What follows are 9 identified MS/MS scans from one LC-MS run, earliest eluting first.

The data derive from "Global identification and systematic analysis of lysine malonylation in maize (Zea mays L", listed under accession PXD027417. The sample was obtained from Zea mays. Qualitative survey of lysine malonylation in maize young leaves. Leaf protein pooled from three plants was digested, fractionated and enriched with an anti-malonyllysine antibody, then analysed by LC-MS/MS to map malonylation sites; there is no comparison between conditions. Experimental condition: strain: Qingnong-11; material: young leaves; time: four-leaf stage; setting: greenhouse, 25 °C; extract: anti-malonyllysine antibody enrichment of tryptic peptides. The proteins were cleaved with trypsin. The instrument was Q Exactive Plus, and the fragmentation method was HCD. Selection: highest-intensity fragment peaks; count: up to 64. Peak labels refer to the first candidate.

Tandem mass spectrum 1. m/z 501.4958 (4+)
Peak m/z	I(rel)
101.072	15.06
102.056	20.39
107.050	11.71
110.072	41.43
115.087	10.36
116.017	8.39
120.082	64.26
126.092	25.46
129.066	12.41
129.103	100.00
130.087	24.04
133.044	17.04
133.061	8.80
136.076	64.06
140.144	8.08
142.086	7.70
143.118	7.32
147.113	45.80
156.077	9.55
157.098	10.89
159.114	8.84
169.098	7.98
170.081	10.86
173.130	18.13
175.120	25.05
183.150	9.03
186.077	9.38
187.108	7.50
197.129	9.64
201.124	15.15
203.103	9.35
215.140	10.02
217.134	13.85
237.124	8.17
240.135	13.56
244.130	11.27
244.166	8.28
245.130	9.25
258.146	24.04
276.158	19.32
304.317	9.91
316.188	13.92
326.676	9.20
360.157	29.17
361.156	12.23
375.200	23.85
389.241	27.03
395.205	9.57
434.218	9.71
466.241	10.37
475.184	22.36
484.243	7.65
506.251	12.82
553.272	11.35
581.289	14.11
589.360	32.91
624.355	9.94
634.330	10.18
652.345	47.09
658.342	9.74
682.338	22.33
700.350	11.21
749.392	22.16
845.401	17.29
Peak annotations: 147.113 is y1 +K, 276.158 is y2 +E, 389.241 is y3 +L, 589.360 is y5 +SI, 258.146 is b2 +KE, 395.205 is b3 +H, 466.241 is b4 +A, 553.272 is b5 +S, 652.345 is b6 +V, 326.676 is b6^2, 749.392 is b7 +P, 375.200 is b7^2, 506.251 is b9^2 +FD, 129.103 is y1-18, 130.087 is y1-17, 240.135 is b2-18, 634.330 is b6-18, 624.355 is a6, 360.157 is PFD internal, 361.156 is C[Carbamidomethyl]SI internal, 475.184 is PFDD internal, 101.072 is imm. Q, 102.056 is imm. E, 110.072 is imm. H, 120.082 is imm. F, 133.044 is imm. C(cam)
Possible sequences: {"KEHASVPFDDQC[Carbamidomethyl]SILEK": "secure, 99%"}
Formula: C86H135N23O30S
Bond coverage: 11 of 16
Stretches of unproven order: K1-E2, F8-D9, D10-C12, S13-I14

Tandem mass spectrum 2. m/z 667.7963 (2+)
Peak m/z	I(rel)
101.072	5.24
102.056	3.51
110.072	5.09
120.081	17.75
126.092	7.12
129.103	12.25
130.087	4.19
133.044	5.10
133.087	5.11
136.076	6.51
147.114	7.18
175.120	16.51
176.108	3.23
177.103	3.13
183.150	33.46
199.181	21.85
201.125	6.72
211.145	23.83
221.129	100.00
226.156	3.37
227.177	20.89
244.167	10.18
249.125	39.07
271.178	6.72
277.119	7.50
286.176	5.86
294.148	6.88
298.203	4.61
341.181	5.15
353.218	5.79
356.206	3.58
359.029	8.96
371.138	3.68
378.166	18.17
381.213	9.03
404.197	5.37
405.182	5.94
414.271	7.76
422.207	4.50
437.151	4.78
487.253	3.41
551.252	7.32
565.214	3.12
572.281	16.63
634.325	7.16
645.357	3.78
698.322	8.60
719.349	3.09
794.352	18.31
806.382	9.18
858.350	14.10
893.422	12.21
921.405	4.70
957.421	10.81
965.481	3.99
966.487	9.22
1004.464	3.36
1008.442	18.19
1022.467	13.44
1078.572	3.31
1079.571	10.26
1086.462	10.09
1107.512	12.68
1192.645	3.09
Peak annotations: 147.114 is y1 +K, 294.148 is y2 +M[Oxidation], 422.207 is y3 +Q, 551.252 is y4 +E, 698.322 is y5 +F, 858.350 is y6 +C[Carbamidomethyl], 957.421 is y7 +V, 1086.462 is y8 +E, 249.125 is b2 +TF, 378.166 is b3 +E, 129.103 is y1-18, 130.087 is y1-17, 277.119 is y2-17, 404.197 is y3-18, 405.182 is y3-17, 487.253 is y4-64, 634.325 is y5-64, 794.352 is y6-64, 893.422 is y7-64, 1022.467 is y8-64, 221.129 is a2, 437.151 is C[Carbamidomethyl]FE internal, 565.214 is C[Carbamidomethyl]FEQ internal, 101.072 is imm. Q, 102.056 is imm. E, 120.081 is imm. F, 133.044 is imm. C(cam)
Possible sequences: {"TFEVC[Carbamidomethyl]FEQM[Oxidation]K": "secure, 99%"}
Formula: C58H87N13O19S2
Bond coverage: 8 of 9
Stretches of unproven order: T1-F2

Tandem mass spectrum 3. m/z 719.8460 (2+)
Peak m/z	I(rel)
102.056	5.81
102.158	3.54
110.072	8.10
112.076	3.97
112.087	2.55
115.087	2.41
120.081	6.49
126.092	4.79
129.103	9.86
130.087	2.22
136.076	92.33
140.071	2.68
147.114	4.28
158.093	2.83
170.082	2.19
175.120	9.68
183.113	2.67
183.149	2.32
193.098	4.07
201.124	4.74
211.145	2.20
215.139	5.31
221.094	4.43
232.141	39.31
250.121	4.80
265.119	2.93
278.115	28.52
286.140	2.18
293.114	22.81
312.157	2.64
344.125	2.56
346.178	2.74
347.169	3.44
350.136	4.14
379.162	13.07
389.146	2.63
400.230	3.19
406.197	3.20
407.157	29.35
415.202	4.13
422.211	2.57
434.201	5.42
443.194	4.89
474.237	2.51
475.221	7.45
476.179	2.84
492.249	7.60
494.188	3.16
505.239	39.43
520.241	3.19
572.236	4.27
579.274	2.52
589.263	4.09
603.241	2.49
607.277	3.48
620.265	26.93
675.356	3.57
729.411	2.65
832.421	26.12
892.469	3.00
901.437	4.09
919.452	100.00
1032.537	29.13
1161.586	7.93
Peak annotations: 175.120 is y1 +R, 232.141 is y2 +G, 347.169 is y3 +D, 434.201 is y4 +S, 505.239 is y5 +A, 620.265 is y6 +D, 832.421 is y8 +IV, 919.452 is y9 +S, 1032.537 is y10 +I, 1161.586 is y11 +E, 278.115 is b3 +GGY, 407.157 is b4 +E, 520.241 is b5 +I, 607.277 is b6 +S, 158.093 is y1-17, 603.241 is y6-17, 901.437 is y9-18, 389.146 is b4-18, 589.263 is b6-18, 250.121 is a3, 379.162 is a4, 492.249 is a5, 579.274 is a6, 183.113 is IS-18 internal, 193.098 is GY-28 internal, 201.124 is IS internal, 221.094 is GY internal, 265.119 is YE-28 internal, 286.140 is VDA internal, 293.114 is YE internal, 350.136 is GYE internal, 406.197 is YEI internal, 102.056 is imm. E, 112.087 is imm. R-17, 136.076 is imm. Y
Possible sequences: {"GGYEISIVDASDGR": "secure, 99%"}
Formula: C60H95N17O24
Bond coverage: 10 of 13
Stretches of unproven order: G1-Y3, I7-V8

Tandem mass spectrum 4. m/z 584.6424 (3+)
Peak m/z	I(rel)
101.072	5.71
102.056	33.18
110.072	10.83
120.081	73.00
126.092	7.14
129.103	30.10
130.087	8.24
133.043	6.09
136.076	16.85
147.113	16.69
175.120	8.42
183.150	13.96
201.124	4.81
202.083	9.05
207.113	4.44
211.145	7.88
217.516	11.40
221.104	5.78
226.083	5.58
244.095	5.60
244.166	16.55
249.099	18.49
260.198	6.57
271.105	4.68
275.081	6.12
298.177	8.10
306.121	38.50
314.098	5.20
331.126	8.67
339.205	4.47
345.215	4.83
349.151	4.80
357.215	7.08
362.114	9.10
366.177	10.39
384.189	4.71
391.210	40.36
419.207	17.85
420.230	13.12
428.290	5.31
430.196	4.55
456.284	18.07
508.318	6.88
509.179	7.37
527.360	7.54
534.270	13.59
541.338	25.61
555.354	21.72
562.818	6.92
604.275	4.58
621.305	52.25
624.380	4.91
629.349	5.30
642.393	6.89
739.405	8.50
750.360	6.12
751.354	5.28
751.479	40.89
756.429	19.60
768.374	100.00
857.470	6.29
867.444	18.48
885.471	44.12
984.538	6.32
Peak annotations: 147.113 is y1 +K, 260.198 is y2 +L, 420.230 is y3 +C[Carbamidomethyl], 534.270 is y4 +N, 621.305 is y5 +S, 768.374 is y6 +F, 867.444 is y7 +V, 357.215 is b3 +KLD, 456.284 is b4 +V, 555.354 is b5 +V, 756.429 is b7 +SN, 885.471 is b8 +E, 984.538 is b9 +V, 129.103 is y1-18, 130.087 is y1-17, 604.275 is y5-17, 750.360 is y6-18, 751.354 is y6-17, 339.205 is b3-18, 624.380 is b6-18, 739.405 is b7-17, 428.290 is a4, 527.360 is a5, 857.470 is a8, 202.083 is SN internal, 226.083 is NE-18 internal, 244.095 is NE internal, 275.081 is NC[Carbamidomethyl] internal, 331.126 is SNE internal, 349.151 is FSN internal, 362.114 is SNC[Carbamidomethyl] internal, 430.196 is VSNE internal, 509.179 is FSNC[Carbamidomethyl] internal, 102.056 is imm. E, 120.081 is imm. F, 133.043 is imm. C(cam)
Possible sequences: {"KLDVVSNEVFSNC[Carbamidomethyl]LK": "secure, 99%"}
Formula: C76H126N20O25S
Bond coverage: 11 of 14
Stretches of unproven order: K1-D3, S6-N7

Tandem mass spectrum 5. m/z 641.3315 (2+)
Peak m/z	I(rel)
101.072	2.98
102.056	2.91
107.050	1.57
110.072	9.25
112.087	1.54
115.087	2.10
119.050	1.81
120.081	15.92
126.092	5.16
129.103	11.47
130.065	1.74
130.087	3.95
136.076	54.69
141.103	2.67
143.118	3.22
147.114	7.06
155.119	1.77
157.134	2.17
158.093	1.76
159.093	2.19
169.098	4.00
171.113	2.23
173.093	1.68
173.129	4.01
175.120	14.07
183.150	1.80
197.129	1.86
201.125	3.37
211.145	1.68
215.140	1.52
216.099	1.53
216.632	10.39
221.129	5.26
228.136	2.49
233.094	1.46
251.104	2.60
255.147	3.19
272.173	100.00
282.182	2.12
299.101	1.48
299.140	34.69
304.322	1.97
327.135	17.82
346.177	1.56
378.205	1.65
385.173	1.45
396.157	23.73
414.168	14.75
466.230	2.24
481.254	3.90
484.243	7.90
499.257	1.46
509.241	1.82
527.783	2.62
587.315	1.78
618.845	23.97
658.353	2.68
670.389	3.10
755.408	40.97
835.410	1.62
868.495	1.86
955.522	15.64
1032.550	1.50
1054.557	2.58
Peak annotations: 175.120 is y1 +R, 272.173 is y2 +P, 587.315 is y5 +LSD, 658.353 is y6 +A, 755.408 is y7 +P, 378.205 is y7^2, 868.495 is y8 +L, 955.522 is y9 +S, 327.135 is b2 +YY, 414.168 is b3 +S, 158.093 is y1-17, 255.147 is y2-17, 396.157 is b3-18, 509.241 is b4-18, 299.140 is a2, 141.103 is PA-28 internal, 169.098 is PA internal, 173.129 is SL-28 internal, 183.150 is LP-28 internal, 201.125 is SL internal, 211.145 is LP internal, 233.094 is YS-18 internal, 251.104 is YS internal, 282.182 is LPA internal, 484.243 is PALSD internal, 112.087 is imm. R-17, 136.076 is imm. Y
Possible sequences: {"YYSLPALSDPR": "secure, 99%"}
Formula: C59H88N14O18
Bond coverage: 7 of 10
Stretches of unproven order: L7-D9

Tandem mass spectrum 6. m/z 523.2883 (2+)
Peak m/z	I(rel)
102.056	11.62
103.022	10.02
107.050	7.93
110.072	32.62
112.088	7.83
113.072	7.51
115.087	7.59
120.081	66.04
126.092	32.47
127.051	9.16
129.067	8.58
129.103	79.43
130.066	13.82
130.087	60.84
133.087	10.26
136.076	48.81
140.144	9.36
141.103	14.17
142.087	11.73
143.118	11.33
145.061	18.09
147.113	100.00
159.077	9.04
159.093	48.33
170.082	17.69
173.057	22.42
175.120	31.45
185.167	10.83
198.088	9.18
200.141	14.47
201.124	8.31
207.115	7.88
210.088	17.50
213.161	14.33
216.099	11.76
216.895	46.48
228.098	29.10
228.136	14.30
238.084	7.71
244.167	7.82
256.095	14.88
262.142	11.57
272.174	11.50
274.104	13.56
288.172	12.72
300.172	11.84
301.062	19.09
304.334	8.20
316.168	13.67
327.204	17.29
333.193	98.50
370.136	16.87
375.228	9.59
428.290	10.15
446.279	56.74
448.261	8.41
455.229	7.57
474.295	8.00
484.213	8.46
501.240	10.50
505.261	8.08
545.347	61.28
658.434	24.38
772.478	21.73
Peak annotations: 147.113 is y1 +K, 333.193 is y2 +W, 446.279 is y3 +L, 545.347 is y4 +V, 658.434 is y5 +I, 772.478 is y6 +N, 173.057 is b2 +DG, 274.104 is b3 +T, 129.103 is y1-18, 130.087 is y1-17, 316.168 is y2-17, 256.095 is b3-18, 370.136 is b4-18, 484.213 is b5-17, 145.061 is a2, 159.077 is GT internal, 185.167 is IV-28 internal, 198.088 is TN-18 internal, 200.141 is NI-28 internal, 213.161 is IV internal, 216.099 is TN internal, 228.136 is NI internal, 272.174 is LW-28 internal, 300.172 is LW internal, 327.204 is NIV internal, 159.093 is imm. W
Possible sequences: {"DGTNIVLWK": "secure, 99%"}
Formula: C48H76N12O14
Bond coverage: 7 of 8
Stretches of unproven order: D1-G2

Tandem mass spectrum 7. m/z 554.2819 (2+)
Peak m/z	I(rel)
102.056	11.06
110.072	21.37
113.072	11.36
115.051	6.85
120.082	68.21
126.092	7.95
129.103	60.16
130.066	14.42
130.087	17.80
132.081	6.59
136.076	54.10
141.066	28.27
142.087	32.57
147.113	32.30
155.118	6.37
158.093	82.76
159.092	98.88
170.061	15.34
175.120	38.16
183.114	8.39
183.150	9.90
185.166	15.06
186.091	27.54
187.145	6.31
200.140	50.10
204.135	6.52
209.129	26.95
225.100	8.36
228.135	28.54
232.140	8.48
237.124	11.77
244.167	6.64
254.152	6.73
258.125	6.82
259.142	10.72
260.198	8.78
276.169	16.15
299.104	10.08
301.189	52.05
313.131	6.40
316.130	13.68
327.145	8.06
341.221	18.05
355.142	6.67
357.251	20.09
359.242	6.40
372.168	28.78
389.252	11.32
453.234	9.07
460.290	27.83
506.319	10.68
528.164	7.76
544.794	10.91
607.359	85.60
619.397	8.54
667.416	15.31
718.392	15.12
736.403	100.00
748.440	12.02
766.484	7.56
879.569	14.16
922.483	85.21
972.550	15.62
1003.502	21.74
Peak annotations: 175.120 is y1 +R, 276.169 is y2 +T, 389.252 is y3 +I, 460.290 is y4 +A, 607.359 is y5 +F, 736.403 is y6 +E, 922.483 is y7 +W, 186.091 is b2 +NA, 372.168 is b3 +W, 259.142 is y2-17, 718.392 is y6-18, 453.234 is y7-17^2, 355.142 is b3-17, 158.093 is a2, 258.125 is AW internal, 316.130 is WE internal, 102.056 is imm. E, 120.082 is imm. F, 159.092 is imm. W
Possible sequences: {"NAWEFAITR": "probable, 90%"}
Formula: C51H74N14O14
Bond coverage: 7 of 8
Stretches of unproven order: N1-A2

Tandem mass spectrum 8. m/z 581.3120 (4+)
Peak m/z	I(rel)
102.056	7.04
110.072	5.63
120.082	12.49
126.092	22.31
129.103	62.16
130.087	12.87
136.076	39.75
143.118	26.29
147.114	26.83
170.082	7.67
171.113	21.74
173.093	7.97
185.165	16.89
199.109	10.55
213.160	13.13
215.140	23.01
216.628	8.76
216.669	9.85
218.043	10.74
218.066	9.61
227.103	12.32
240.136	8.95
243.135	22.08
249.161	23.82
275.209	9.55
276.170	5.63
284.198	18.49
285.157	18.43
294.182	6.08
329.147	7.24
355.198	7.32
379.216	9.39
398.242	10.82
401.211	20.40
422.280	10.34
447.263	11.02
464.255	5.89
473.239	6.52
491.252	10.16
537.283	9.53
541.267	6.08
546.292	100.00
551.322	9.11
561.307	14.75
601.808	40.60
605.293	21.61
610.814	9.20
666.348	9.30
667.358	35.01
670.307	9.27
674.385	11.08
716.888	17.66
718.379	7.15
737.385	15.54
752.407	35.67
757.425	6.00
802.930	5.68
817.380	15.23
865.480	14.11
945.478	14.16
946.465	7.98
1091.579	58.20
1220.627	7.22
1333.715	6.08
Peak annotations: 147.114 is y1 +K, 275.209 is y2 +K, 422.280 is y3 +F, 551.322 is y4 +E, 666.348 is y5 +D, 737.385 is y6 +A, 865.480 is y7 +K, 1091.579 is y9 +PE, 546.292 is y9^2, 1220.627 is y10 +E, 610.814 is y10^2, 1333.715 is y11 +L, 667.358 is y11^2, 716.888 is y12^2 +V, 752.407 is y13^2 +A, 802.930 is y14^2 +T, 491.252 is b3 +YIK[Malonyl], 605.293 is b4 +N, 718.379 is b5 +L, 129.103 is y1-18, 130.087 is y1-17, 537.283 is y9-18^2, 601.808 is y10-18^2, 473.239 is b3-18, 401.211 is b6-18^2, 249.161 is a2, 143.118 is AV-28 internal, 171.113 is AV internal, 173.093 is TA internal, 185.165 is VL-28 internal, 199.109 is EP-28 internal, 213.160 is VL internal, 215.140 is LT internal, 227.103 is EP internal, 243.135 is LE internal, 276.170 is FK internal, 284.198 is AVL internal, 329.147 is K[Malonyl]N internal, 355.198 is PEK internal, 541.267 is PEKAD internal, 670.307 is PEKADE internal, 102.056 is imm. E, 120.082 is imm. F, 136.076 is imm. Y
Possible sequences: {"YIK[Malonyl]NLTAVLEPEKADEFKK": "secure, 99%"}
Formula: C106H168N24O34
Bond coverage: 15 of 18
Stretches of unproven order: Y1-K3, P11-E12

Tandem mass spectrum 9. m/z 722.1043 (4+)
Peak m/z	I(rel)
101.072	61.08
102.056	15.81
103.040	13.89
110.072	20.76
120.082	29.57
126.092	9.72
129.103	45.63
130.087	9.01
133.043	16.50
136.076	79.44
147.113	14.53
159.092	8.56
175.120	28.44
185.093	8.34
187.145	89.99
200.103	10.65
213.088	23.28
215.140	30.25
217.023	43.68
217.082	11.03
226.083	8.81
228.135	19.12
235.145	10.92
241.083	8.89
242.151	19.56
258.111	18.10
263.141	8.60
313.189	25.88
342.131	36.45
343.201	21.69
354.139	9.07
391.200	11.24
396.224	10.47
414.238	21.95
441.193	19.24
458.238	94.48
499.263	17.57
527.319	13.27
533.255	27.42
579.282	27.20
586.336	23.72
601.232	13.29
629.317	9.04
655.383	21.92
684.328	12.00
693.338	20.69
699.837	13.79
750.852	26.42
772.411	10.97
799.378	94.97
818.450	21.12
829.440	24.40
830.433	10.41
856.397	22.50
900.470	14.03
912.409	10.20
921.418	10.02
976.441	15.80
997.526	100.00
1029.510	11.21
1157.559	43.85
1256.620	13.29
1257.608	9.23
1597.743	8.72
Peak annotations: 175.120 is y1 +R, 458.238 is y4 +PGE, 586.336 is y5 +K, 772.411 is y6 +W, 829.440 is y7 +G, 900.470 is y8 +A, 997.526 is y9 +P, 499.263 is y9^2, 1157.559 is y10 +C[Carbamidomethyl], 579.282 is y10^2, 1256.620 is y11 +V, 693.338 is y12^2 +E, 750.852 is y13^2 +D, 1597.743 is y14 +P, 799.378 is y14^2, 533.255 is y14^3, 856.397 is y15^2 +N, 215.140 is b2 +TL, 343.201 is b3 +Q, 414.238 is b4 +A, 527.319 is b5 +L, 655.383 is b6 +Q, 818.450 is b7 +Y, 684.328 is y12-18^2, 912.409 is y16-17^2, 976.441 is y17-17^2, 396.224 is b4-18, 187.145 is a2, 185.093 is PD-28 internal, 200.103 is QA internal, 213.088 is PD internal, 228.135 is VQ internal, 235.145 is YV-28 internal, 242.151 is LQ internal, 258.111 is QE internal, 263.141 is YV internal, 313.189 is LQA internal, 342.131 is PDE internal, 391.200 is QYV internal, 441.193 is PDEV internal, 601.232 is PDEVC[Carbamidomethyl] internal, 101.072 is imm. Q, 102.056 is imm. E, 133.043 is imm. C(cam), 136.076 is imm. Y, 159.092 is imm. W, 830.433 is y7 isotope, 1257.608 is y11 isotope
Possible sequences: {"TLQALQYVQENPDEVC[Carbamidomethyl]PAGWKPGER": "secure, 99%"}
Formula: C126H193N35O41S
Bond coverage: 19 of 24
Stretches of unproven order: T1-L2, V8-E10, P22-E24